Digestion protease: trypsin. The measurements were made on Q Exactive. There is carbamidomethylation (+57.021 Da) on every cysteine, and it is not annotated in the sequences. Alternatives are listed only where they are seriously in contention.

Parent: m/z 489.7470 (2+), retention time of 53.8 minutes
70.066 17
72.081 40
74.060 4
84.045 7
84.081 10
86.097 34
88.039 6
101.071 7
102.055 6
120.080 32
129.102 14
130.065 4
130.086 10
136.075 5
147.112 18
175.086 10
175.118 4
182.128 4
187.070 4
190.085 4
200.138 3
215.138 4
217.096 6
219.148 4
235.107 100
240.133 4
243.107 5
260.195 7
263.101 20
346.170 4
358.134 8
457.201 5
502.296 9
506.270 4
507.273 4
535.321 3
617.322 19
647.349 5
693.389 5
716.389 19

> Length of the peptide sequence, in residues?
8 residues in total.

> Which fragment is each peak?
235.107 a2, 72.081 immonium V, 86.097 immonium L/I, 120.080 immonium F, 263.101 b2, 716.389 y6, 617.322 y5, 147.112 y1, 129.102 y1-H2O, 84.081 immonium K-NH3, 130.086 y1-NH3, 502.296 y4, 358.134 DNQ internal, 101.071 immonium Q, 260.195 y2, 84.045 immonium Q-NH3, 88.039 a1, 243.107 NQ internal, 457.201 VDNQ internal

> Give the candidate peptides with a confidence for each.
DFVDNQLK
Confidence: 99%

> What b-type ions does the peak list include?
b2.

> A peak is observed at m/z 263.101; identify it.
m/z 263.101 = b2; the first 2 residues (DF), charge 1+.

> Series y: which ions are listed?
y1, y2, y4, y5 and y6.

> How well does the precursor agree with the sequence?
Theoretical m/z 489.7482; mass error -2.4 ppm.